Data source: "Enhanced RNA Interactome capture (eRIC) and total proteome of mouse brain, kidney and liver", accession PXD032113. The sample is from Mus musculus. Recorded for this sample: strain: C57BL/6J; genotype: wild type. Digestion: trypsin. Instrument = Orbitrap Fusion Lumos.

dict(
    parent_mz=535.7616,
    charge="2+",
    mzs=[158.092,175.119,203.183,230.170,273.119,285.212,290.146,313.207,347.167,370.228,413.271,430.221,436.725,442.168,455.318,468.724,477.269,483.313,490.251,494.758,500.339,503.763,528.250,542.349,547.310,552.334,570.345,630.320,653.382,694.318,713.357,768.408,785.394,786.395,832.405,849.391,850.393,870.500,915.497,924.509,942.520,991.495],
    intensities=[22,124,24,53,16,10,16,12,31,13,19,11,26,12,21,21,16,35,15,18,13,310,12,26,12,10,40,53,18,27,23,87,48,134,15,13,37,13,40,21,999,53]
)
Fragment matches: 158.092 = y1-NH3, 175.119 = y1, 230.170 = cleaved tag, 273.119 = y2-NH3, 290.146 = y2, 370.228 = b2-CH4SO, 483.313 = b3-CH4SO, 503.763 = p-CH4SO²⁺, 547.310 = b3, 570.345 = b4-CH4SO, 630.320 = y6-CH4SO, 694.318 = y6, 832.405 = b6-CH4SO
Best match: [+229.1629]-M[+15.9949]GLSM[+15.9949]DR, probability 90%
Calculated monoisotopic mass: 1069.5099 Da
Intensity explained: 29%
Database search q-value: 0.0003
Neutral mass: 1069.509 Da
Residues the ladder does not order: G2-L3, S4-M5